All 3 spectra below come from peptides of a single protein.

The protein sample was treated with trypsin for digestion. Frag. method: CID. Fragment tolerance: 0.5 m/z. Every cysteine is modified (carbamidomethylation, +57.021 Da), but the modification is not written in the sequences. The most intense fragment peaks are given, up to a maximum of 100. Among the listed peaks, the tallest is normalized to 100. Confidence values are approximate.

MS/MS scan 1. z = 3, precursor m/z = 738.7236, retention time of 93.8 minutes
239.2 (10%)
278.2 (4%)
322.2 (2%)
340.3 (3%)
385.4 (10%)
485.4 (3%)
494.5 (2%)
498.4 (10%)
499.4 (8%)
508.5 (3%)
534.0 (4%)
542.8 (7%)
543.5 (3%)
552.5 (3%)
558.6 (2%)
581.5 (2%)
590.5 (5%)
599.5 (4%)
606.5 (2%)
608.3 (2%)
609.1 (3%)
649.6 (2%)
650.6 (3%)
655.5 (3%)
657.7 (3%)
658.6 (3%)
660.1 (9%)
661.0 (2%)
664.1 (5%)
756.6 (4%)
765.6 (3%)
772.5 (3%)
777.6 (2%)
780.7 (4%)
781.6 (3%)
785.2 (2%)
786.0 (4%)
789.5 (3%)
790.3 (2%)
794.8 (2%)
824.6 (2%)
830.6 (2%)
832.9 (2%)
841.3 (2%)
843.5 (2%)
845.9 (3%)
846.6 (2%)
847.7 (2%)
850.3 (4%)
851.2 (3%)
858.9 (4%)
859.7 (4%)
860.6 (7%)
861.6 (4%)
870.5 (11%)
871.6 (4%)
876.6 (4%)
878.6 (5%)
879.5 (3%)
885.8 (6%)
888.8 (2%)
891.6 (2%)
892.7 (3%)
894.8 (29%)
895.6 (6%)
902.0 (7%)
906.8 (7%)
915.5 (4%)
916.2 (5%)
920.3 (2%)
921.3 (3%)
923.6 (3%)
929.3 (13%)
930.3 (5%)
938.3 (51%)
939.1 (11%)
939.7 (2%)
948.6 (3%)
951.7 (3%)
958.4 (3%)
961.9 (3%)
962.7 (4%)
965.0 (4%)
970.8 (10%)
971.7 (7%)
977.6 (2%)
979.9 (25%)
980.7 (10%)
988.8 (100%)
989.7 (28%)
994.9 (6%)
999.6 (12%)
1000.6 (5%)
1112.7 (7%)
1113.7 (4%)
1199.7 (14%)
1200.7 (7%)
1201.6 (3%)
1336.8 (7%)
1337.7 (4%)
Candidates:
  THTSPIQIHSLENEELPLR	high, 99%
Annotated peaks: 239.2 is b2+; 322.2 is b3-H2O+; 340.3 is b3+; 385.4 is y3+; 498.4 is y4+; 756.6 is y6+; 789.5 is y13++; 860.6 is b8-H2O+; 861.6 is b8-H2O+ 13C; 870.5 is y7+; 871.6 is y7+ 13C; 878.6 is b8+; 879.5 is b8+ 13C; 894.8 is y15++; 915.5 is b16++; 929.3 is y16-H2O++; 938.3 is y16++; 979.9 is y17-H2O++ or y17-NH3++; 988.8 is y17++; 999.6 is y8+; 1000.6 is y8+ 13C; 1112.7 is y9+; 1113.7 is y9+ 13C; 1199.7 is y10+; 1200.7 is y10+ 13C; 1336.8 is y11+; 1337.7 is y11+ 13C

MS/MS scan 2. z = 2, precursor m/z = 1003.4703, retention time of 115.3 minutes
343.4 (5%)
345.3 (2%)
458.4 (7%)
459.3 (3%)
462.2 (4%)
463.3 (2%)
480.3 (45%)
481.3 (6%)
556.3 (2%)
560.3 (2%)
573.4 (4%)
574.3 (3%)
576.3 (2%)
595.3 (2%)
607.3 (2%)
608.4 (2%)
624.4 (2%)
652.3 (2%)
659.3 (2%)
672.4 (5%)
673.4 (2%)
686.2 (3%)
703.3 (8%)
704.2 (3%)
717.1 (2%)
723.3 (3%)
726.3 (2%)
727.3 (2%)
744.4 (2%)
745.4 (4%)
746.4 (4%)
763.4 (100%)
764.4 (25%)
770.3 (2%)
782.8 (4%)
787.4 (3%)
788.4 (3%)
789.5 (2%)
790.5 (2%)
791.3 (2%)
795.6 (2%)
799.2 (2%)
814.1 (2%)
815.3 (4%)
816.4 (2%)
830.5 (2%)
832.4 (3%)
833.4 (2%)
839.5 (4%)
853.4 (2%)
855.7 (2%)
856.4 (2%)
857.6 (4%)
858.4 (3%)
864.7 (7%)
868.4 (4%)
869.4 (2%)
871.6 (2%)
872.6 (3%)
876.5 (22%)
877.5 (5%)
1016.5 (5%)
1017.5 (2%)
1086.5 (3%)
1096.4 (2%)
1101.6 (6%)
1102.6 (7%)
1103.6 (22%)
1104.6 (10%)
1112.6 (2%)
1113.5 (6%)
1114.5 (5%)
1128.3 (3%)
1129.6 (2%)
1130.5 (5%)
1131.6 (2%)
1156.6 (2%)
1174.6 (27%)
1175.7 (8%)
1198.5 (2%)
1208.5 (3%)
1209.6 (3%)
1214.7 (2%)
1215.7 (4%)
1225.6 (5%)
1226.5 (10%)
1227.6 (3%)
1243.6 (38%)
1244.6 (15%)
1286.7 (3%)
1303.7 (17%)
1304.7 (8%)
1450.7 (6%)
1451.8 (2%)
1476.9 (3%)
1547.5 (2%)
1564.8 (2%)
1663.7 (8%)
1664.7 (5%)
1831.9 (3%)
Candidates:
  DYYNFEALNIPADHPAR	high, 99%
Annotated peaks: 462.2 is y4-H2O+; 480.3 is y4+; 481.3 is y4+ 13C; 556.3 is b4+; 595.3 is y5+; 686.2 is b5-NH3+; 703.3 is b5+; 704.2 is b5+ 13C; 745.4 is y7-H2O+; 763.4 is y7+; 764.4 is y7+ 13C; 815.3 is b6-NH3+; 816.4 is b6-NH3+ 13C; 832.4 is b6+; 833.4 is b6+ 13C; 876.5 is y8+; 877.5 is y8+ 13C; 1016.5 is b8+; 1017.5 is b8+ 13C; 1086.5 is y10-NH3+; 1103.6 is y10+; 1104.6 is y10+ 13C; 1112.6 is b9-H2O+; 1113.5 is b9-NH3+; 1114.5 is b9-NH3+ 13C; 1130.5 is b9+; 1131.6 is b9+ 13C; 1174.6 is y11+; 1175.7 is y11+ 13C; 1225.6 is b10-H2O+; 1226.5 is b10-NH3+; 1227.6 is b10-NH3+ 13C; 1243.6 is b10+; 1244.6 is b10+ 13C; 1286.7 is y12-NH3+; 1303.7 is y12+; 1304.7 is y12+ 13C; 1450.7 is y13+; 1451.8 is y13+ 13C; 1564.8 is y14+; 1663.7 is b14+; 1664.7 is b14+ 13C; 1831.9 is b16+

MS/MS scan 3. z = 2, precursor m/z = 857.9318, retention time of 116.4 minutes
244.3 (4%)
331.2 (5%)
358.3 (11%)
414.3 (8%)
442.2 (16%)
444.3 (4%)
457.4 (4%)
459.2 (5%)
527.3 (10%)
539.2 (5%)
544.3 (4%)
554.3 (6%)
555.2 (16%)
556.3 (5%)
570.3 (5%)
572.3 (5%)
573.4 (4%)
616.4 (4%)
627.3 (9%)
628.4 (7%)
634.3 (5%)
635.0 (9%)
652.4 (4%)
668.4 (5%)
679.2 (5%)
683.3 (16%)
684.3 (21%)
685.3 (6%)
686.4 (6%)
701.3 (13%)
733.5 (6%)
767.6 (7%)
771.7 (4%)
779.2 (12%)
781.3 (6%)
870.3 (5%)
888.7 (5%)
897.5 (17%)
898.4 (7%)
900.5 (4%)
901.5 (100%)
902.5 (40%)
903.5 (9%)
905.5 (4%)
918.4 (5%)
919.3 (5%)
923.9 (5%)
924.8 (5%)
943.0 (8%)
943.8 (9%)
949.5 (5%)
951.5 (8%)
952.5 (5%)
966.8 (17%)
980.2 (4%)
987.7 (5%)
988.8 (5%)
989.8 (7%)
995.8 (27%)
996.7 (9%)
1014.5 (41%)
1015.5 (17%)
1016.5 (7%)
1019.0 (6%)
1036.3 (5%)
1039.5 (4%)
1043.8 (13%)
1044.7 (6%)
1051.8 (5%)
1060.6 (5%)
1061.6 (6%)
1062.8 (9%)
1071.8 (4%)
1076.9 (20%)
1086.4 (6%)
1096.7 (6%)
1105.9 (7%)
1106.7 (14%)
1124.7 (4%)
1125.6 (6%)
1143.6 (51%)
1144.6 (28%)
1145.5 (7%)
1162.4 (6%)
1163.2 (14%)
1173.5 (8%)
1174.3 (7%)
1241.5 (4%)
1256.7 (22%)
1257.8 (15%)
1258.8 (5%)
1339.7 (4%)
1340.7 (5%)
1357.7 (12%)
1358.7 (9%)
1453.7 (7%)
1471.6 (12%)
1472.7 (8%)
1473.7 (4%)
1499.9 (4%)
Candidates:
  QSGWIEIGGCGLVNPK	high, 99%
Annotated peaks: 244.3 is y2+; 358.3 is y3+; 442.2 is b4-NH3+; 457.4 is y4+; 459.2 is b4+; 544.3 is a5+; 554.3 is b5-H2O+; 555.2 is b5-NH3+; 556.3 is b5-NH3+ 13C; 570.3 is y5+; 572.3 is b5+; 627.3 is y6+; 683.3 is b6-H2O+; 684.3 is b6-NH3+; 685.3 is b6-NH3+ 13C; 701.3 is b6+; 900.5 is a9+; 901.5 is y9+; 902.5 is y9+ 13C; 1014.5 is y10+; 1015.5 is y10+ 13C; 1125.6 is y11-H2O+; 1143.6 is y11+; 1144.6 is y11+ 13C; 1145.5 is b11+; 1241.5 is b12-NH3+; 1256.7 is y12+; 1257.8 is y12+ 13C; 1339.7 is b13-H2O+; 1340.7 is b13-NH3+; 1357.7 is b13+; 1358.7 is b13+ 13C; 1453.7 is b14-H2O+; 1471.6 is b14+; 1472.7 is b14+ 13C; 1499.9 is y14+

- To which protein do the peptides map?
  Phenylalanine--tRNA ligase alpha subunit (pheS, Q6MMJ2, Bdellovibrio bacteriovorus).

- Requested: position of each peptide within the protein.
  DYYNFEALNIPADHPAR (138-154), THTSPIQIHSLENEELPLR (170-188), QSGWIEIGGCGLVNPK (276-291).

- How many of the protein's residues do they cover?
  Residue count: 52 covered of 341 total (15%).